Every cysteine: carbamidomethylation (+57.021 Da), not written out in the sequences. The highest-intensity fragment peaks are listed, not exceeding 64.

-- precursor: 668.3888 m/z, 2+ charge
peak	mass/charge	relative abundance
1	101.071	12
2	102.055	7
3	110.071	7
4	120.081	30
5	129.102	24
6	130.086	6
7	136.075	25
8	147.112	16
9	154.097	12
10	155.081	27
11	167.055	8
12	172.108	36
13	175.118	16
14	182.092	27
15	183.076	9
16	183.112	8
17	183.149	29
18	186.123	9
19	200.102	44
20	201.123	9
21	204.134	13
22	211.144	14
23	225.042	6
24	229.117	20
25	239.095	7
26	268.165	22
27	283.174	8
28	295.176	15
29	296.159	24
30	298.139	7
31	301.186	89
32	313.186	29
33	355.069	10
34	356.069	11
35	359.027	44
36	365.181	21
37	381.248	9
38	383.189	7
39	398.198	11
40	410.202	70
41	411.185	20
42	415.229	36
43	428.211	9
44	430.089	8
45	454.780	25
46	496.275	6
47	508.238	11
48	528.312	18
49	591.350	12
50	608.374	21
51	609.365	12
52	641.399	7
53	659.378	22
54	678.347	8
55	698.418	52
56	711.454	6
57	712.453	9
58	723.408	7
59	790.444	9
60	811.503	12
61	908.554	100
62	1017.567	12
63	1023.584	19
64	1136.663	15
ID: QALDPLGLLNPGK
Probability correct: 0.90
Could also be: n/a
Error: +5.4 ppm | Intensity explained: 78% | Bond coverage: 11 of 12 | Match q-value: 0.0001 | Precursor neutral mass: 1334.763 Da | Order taken from the database: Q1-A2
Matched peaks:
147.112  y1
204.134  y2
301.186  y3
415.229  y4
528.312  y5
641.399  y6
698.418  y7
811.503  y8
908.554  y9
454.780  y9^2
1023.584  y10
1136.663  y11
200.102  b2
313.186  b3
428.211  b4
129.102  y1-18
130.086  y1-17
186.123  y2-18
283.174  y3-18
398.198  y4-17
182.092  b2-18
183.076  b2-17
295.176  b3-18
296.159  b3-17
410.202  b4-18
411.185  b4-17
508.238  b5-17
678.347  b7-17
790.444  b8-18
1017.567  b10-18
101.071  a1
172.108  a2
659.378  parent-18^2
155.081  int PG
183.149  int PL-28
201.123  int LD-28
211.144  int PL
229.117  int LD
268.165  int PLG
381.248  int PLGL
383.189  int DPLG
608.374  int PLGLLN

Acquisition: organism=Moorella thermoacetica ATCC 39073. Sample conditions: strain: ATCC 39073; material: spores; treatment: sporulation at 55 °C; medium: meat liver agar; extract: total spore protein extract. Proteins were cut into peptides with trypsin. Fragmentation was carried out by HCD, with Exactive Plus as the instrument.